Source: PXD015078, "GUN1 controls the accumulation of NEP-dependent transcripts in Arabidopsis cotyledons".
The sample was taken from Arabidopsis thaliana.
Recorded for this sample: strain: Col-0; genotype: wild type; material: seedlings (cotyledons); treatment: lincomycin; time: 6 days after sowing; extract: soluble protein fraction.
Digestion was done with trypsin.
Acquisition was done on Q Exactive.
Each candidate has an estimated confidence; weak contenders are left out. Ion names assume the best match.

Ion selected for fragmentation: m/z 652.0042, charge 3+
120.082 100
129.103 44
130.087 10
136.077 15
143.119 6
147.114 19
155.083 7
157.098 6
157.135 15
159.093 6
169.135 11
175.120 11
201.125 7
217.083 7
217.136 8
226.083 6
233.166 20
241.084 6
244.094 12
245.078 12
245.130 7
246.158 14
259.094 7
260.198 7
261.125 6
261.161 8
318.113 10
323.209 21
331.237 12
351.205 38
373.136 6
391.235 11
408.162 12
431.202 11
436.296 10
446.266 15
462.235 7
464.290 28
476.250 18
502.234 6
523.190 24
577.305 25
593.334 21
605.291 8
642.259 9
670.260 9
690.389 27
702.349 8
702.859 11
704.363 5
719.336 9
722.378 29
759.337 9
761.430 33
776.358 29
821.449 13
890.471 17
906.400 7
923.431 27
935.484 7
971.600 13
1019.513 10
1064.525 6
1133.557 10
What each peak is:
147.114  y1 +K
260.198  y2 +I
331.237  y3 +A
446.266  y4 +D
577.305  y5 +M
690.389  y6 +L
761.430  y7 +A
890.471  y8 +E
1019.513  y9 +E
1133.557  y10 +N
155.083  b2 +PG
351.205  b4 +PV
464.290  b5 +I
593.334  b6 +E
722.378  b7 +E
821.449  b8 +V
935.484  b9 +N
1064.525  b10 +E
129.103  y1-H2O
130.087  y1-NH3
704.363  b7-H2O
323.209  a4
436.296  a5
318.113  internal-MDA
373.136  internal-NEE
431.202  internal-ALMD
Peptide matches:
1. PGPVIEEVNEEALMDAIK (0.99)
Modified residues: none; Formula: C85H140N20O30S; Theoretical neutral mass: 1952.9765 Da; Intensity explained: 46%; Bonds covered: 15 of 17; Source protein: Nascent polypeptide-associated complex subunit alpha-like protein 4 (At4g10480, Q9SZY1); Position in protein: 2-19; Organism: Arabidopsis thaliana; Residues the ladder does not order: P1-G2, P3-V4